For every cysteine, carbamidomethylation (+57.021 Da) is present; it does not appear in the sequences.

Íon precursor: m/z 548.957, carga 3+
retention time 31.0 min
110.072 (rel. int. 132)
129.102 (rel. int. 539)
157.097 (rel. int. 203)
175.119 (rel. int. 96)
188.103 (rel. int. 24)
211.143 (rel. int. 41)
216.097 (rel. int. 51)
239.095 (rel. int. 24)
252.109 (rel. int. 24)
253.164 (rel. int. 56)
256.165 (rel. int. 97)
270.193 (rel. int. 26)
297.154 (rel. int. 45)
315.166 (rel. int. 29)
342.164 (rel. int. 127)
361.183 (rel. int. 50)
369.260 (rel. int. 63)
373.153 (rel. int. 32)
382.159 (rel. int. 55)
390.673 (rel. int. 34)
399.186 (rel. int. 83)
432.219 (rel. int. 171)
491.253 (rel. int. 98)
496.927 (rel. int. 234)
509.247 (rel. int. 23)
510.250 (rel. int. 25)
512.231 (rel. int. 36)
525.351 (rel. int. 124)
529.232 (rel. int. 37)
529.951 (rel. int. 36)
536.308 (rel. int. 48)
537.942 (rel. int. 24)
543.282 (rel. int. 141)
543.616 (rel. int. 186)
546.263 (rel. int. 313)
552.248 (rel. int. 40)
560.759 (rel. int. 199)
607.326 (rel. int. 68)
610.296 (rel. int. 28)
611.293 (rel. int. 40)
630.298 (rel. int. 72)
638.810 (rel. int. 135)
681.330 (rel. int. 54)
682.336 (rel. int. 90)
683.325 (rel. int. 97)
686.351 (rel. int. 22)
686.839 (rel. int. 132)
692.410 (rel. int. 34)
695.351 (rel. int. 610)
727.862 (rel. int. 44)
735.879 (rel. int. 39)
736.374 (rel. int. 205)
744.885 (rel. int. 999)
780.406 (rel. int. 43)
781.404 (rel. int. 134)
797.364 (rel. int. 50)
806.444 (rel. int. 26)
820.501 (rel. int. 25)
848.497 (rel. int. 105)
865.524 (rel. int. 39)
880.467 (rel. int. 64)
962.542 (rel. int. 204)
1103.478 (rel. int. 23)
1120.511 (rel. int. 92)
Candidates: {"GVVLRPPENHNAGER": 0.99}
Molecular formula: C69H113N25O22 | Theoretical neutral mass: 1643.8492 Da | Matched intensity: 83% | Backbone bonds with an ion: 12 of 14 | Taxon: Homo sapiens | Measured neutral mass: 1643.849 Da
Peak labels:
imm H 110.072
a2+ 129.102
b2+ 157.097
y1+ 175.119
internal NH 252.109
b3+ 256.165
internal LR 270.193
y6++ 342.164
y3+ 361.183
internal VLR 369.260
y7-NH3++ 390.673
y7++ 399.186
y4+ 432.219
y13+++ 496.927
y9++ 512.231
b5+ 525.351
y5-NH3+ 529.232
y14+++ 529.951
parent-NH3+++ 543.282
parent-NH3+++ iso1 543.616
y5+ 546.263
y10-NH3++ 552.248
y10++ 560.759
b11++ 607.326
y11-NH3++ 630.298
y11++ 638.810
y6+ 683.325
y12-H2O++ 686.351
y12-NH3++ 686.839
y12++ 695.351
b14++ 735.879
y13-NH3++ 736.374
y13++ 744.885
y7+ 797.364
a8+ 820.501
b8+ 848.497
b9+ 962.542
y10-NH3+ 1103.478
y10+ 1120.511

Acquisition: Species of origin: Homo sapiens. The data were collected using HCD fragmentation.